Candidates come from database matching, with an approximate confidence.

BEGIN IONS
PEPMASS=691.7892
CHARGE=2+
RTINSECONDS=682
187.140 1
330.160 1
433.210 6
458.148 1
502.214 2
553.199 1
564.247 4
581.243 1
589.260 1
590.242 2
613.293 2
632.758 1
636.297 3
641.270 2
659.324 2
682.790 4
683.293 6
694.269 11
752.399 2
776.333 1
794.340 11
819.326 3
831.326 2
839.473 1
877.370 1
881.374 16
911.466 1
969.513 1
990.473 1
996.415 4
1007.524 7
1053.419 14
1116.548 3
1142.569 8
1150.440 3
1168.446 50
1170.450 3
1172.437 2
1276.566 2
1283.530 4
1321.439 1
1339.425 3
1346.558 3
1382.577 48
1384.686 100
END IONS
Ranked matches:
  TIDGDSTEMGGGSR	near certain
Modifications: none; Molecular formula: C52H87N17O25S; Mass error: -10.2 ppm; Cleavages seen: 8 of 13; Order not shown by the fragments: T7-E8, G10-R14
Fragment assignments:
y(5): 433.210
y(6): 564.247
y(8): 794.340
y(9): 881.374
y(10): 996.415
y(11): 1053.419
y(12): 1168.446
y(13)++: 641.270
b(3): 330.160
b(5): 502.214
b(8): 819.326
y(8)-H2O: 776.333
y(12)-H2O: 1150.440
y(13)-NH3++: 632.758
a(2): 187.140
precursor-H2O++: 682.790
precursor-NH3++: 683.293
precursor: 1382.577

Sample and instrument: Species sampled: Periconia digitata. The sample: strain: Y3 (CNCM I-4278); material: mycelium. The enzyme used for digestion was trypsin. Data were collected on timsTOF Pro.